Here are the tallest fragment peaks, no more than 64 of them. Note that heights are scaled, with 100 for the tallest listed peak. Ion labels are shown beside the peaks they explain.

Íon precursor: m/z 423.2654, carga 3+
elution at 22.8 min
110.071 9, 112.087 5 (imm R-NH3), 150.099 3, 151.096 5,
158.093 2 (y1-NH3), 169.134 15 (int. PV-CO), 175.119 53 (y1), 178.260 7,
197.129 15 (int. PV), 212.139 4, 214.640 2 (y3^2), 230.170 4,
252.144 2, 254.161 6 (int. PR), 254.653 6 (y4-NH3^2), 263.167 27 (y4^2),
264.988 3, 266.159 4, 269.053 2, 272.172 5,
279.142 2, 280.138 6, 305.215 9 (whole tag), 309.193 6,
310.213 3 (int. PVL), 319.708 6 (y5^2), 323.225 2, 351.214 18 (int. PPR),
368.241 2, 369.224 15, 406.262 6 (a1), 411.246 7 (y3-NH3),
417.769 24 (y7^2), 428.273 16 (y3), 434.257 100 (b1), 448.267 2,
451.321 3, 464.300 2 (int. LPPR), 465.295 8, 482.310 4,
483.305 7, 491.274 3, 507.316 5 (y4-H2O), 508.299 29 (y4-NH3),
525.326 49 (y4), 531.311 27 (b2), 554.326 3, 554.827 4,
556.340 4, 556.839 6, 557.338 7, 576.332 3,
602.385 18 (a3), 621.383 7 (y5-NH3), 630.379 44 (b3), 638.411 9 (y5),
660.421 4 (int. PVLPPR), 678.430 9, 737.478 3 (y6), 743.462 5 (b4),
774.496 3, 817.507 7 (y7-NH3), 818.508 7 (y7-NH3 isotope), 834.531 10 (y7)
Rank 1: [+304.2071]-EPVLPPRR (confidence 0.99)
Modified residues: a TMTpro tag on the N-terminus; Calculated monoisotopic mass: 1266.7733 Da; Mass error: +0.8 ppm; Matched intensity: 79%; Cleavages seen: 6 of 7; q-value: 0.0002; Protein: NADH dehydrogenase [ubiquinone] 1 beta subcomplex subunit 6 (Ndufb6, Q3UIU2); Neutral mass: 1266.774 Da

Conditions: Sample organism: Mus musculus. Sample conditions: material: heart. Enzyme used for proteolysis: trypsin. Instrument = Orbitrap Fusion Lumos; fragmentation = HCD.